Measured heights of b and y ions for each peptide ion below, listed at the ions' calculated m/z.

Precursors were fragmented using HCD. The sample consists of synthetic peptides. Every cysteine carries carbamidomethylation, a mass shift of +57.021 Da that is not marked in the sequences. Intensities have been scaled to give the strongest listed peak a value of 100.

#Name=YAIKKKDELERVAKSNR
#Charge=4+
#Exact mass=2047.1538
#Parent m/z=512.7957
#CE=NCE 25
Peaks
235.108; 29 <b2>
567.664; 43 <y14^3>
601.336; 29 <y10^2>
605.358; 100 <y15^3>
629.037; 57 <y16^3>
658.849; 14 <y11^2>

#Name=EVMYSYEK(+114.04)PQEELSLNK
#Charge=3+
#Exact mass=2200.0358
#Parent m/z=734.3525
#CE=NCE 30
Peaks
147.113; 6 <y1>
229.118; 41 <b2>
261.156; 16 <y2>
360.159; 8 <b3>
374.240; 6 <y3>
461.272; 15 <y4>
529.280; 28 <y9^2>
574.356; 11 <y5>
650.349; 28 <y10^2>
703.398; 10 <y6>
714.870; 4 <y11^2>
796.402; 19 <y12^2>
832.441; 15 <y7>
839.918; 16 <y13^2>
921.449; 13 <y14^2>
960.500; 6 <y8>
986.970; 8 <y15^2>
1057.552; 100 <y9>
1299.690; 7 <y10>
1428.733; 4 <y11>

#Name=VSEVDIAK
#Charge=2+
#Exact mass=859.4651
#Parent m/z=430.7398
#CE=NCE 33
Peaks
147.113; 19 <y1>
187.108; 20 <b2>
218.150; 41 <y2>
316.150; 12 <b3>
331.234; 30 <y3>
446.261; 30 <y4>
545.329; 33 <y5>
674.372; 36 <y6>
761.404; 100 <y7>

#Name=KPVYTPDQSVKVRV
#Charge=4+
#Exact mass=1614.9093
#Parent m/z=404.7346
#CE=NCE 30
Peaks
118.086; 7 <y1>
226.155; 12 <b2>
274.187; 7 <y2>
325.223; 26 <b3>
343.201; 32 <y9^3>
373.256; 9 <y3>
408.259; 19 <y7^2>
465.772; 31 <y8^2>
488.287; 69 <b4>
501.351; 17 <y4>
514.298; 100 <y9^2>
564.822; 4 <y10^2>
589.334; 8 <b5>
600.419; 8 <y5>
687.451; 22 <y6>
815.510; 11 <y7>
930.537; 14 <y8>

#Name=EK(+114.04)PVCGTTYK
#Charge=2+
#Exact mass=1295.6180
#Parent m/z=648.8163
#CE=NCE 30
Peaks
147.113; 2 <y1>
310.176; 2 <y2>
372.188; 15 <b2>
411.224; 2 <y3>
463.226; 6 <y8^2>
512.271; 1 <y4>
569.293; 6 <y5>
584.295; 3 <y9^2>
729.324; 12 <y6>
828.392; 3 <y7>
925.445; 100 <y8>

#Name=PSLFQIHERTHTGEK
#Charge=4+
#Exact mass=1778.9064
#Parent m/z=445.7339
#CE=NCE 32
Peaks
147.113; 16 <y1>
185.092; 14 <b2>
298.176; 9 <b3>
333.177; 12 <y3>
365.516; 6 <y9^3>
403.211; 1 <y10^3>
414.720; 1 <y7^2>
434.225; 18 <y4>
445.245; 9 <b4>
479.241; 14 <y8^2>
494.920; 17 <y12^3>
502.260; 2 <b13^3>
532.615; 6 <y13^3>
545.274; 2 <b14^3>
547.771; 52 <y9^2>
561.625; 9 <y14^3>
573.303; 7 <b5>
604.313; 42 <y10^2>
605.322; 2 <b10^2>
668.342; 36 <y11^2>
672.331; 2 <y6>
741.876; 100 <y12^2>
798.418; 4 <y13^2>
828.432; 6 <y7>
957.475; 7 <y8>
1094.534; 10 <y9>
1207.618; 4 <y10>

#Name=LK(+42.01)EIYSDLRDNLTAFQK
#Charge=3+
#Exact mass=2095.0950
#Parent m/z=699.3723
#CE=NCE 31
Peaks
147.113; 13 <y1>
275.171; 12 <y2>
284.197; 58 <b2>
413.239; 43 <b3>
422.240; 14 <y3>
493.277; 9 <y4>
526.324; 5 <b4>
594.325; 8 <y5>
603.336; 47 <y10^2>
660.849; 5 <y11^2>
695.354; 3 <b11^2>
704.365; 16 <y12^2>
707.409; 1 <y6>
785.897; 46 <y13^2>
821.452; 3 <y7>
842.439; 42 <y14^2>
906.960; 100 <y15^2>
936.479; 1 <y8>
992.013; 21 <y16^2>
1205.664; 3 <y10>
1407.723; 3 <y12>
1570.786; 1 <y13>

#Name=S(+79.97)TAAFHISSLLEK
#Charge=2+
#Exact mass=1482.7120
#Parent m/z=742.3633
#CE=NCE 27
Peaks
147.113; 39 <y1>
269.053; 8 <b2>
276.155; 38 <y2>
340.090; 36 <b3>
389.239; 22 <y3>
411.128; 23 <b4>
463.769; 17 <y8^2>
502.324; 6 <y4>
537.303; 28 <y9^2>
572.822; 64 <y10^2>
589.356; 16 <y5>
608.340; 54 <y11^2>
658.864; 57 <y12^2>
676.388; 61 <y6>
695.255; 15 <b6>
789.472; 58 <y7>
808.339; 11 <b7>
895.371; 4 <b8>
926.531; 100 <y8>
1073.599; 68 <y9>
1095.487; 9 <b10>
1144.636; 38 <y10>
1208.571; 16 <b11>
1215.673; 4 <y11>
1337.614; 12 <b12>

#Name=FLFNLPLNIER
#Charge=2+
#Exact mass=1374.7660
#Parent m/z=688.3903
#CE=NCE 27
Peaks
175.119; 4 <y1>
261.160; 37 <b2>
304.162; 4 <y2>
371.216; 4 <y6^2>
408.228; 6 <b3>
417.246; 2 <y3>
427.758; 3 <y7^2>
522.271; 10 <b4>
531.289; 3 <y4>
558.314; 4 <y9^2>
635.355; 10 <b5>
644.373; 3 <y5>
741.425; 100 <y6>
854.509; 11 <y7>
968.552; 17 <y8>
1115.621; 19 <y9>